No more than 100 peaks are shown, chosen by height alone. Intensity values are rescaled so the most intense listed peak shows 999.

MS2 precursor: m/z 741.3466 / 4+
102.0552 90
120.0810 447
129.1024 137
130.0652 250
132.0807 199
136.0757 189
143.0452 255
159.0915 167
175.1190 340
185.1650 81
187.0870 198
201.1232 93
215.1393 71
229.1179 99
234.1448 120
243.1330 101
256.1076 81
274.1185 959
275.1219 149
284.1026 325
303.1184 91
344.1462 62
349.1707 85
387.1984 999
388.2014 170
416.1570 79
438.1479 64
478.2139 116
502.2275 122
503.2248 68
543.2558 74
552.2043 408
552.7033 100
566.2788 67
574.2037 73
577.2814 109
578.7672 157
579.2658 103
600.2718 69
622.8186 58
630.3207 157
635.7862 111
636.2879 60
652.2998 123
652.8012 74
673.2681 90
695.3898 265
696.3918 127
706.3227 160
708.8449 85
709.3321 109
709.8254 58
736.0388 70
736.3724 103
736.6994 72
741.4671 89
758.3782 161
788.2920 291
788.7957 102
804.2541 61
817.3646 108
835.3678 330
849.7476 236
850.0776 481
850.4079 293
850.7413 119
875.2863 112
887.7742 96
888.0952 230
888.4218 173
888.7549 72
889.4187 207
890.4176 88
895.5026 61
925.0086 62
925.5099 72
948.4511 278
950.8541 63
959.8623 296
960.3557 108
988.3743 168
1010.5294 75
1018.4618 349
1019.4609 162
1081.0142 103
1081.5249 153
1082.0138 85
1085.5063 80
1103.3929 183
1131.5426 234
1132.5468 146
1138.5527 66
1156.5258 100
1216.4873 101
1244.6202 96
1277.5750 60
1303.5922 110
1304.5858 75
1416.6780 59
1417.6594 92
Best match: DWNPDEPRDFIDAFLIEMQKDPDR, probability 0.99
Mods: none
Formula: C131H192N34O43S
Calculated mass: 2961.3603 Da
Mass error: -1.0 ppm
Explained intensity: 44%
Cleavages seen: 11 of 23
Protein: Cytochrome P450 2J5 (Cyp2j5, O54749)
Position in protein: 268-291
Protein's organism: Mus musculus
Neutral mass: 2961.357 Da
Residues the ladder does not order: D1-N3, P4-E6, P7-F14, P22-D23
Marked peaks:
| m/z | ion |
|---|---|
| 175.12 | y1 |
| 387.20 | y3 |
| 502.23 | y4 |
| 630.32 | y5 |
| 758.38 | y6 |
| 889.42 | y7 |
| 1018.46 | y8 |
| 1131.54 | y9 |
| 566.28 | y9++ |
| 1244.62 | y10 |
| 622.82 | y10++ |
| 736.04 | y18+++ |
| 849.75 | y21+++ |
| 416.16 | b3 |
| 284.10 | b2-H2O |
| 274.12 | a2 |
| 388.20 | int MQK |
| 503.22 | int MQKD |
| 102.06 | Imm-E |
| 120.08 | Imm-F |
| 159.09 | Imm-W |
| 275.12 | a2 M+1 |
| 736.37 | y18+++ M+1 |
| 850.08 | y21+++ M+1 |
| 850.41 | y21+++ M+2 |
| 850.74 | y21+++ M+3 |
| 890.42 | y7 M+1 |
| 1019.46 | y8 M+1 |
| 1132.55 | y9 M+1 |

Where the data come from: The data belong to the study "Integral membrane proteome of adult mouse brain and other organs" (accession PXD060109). The sample comes from Mus musculus. Sample details: genotype: wild type; material: kidney; extract: integral membrane fraction (carbonate-extracted); time: adult. The protease used was trypsin.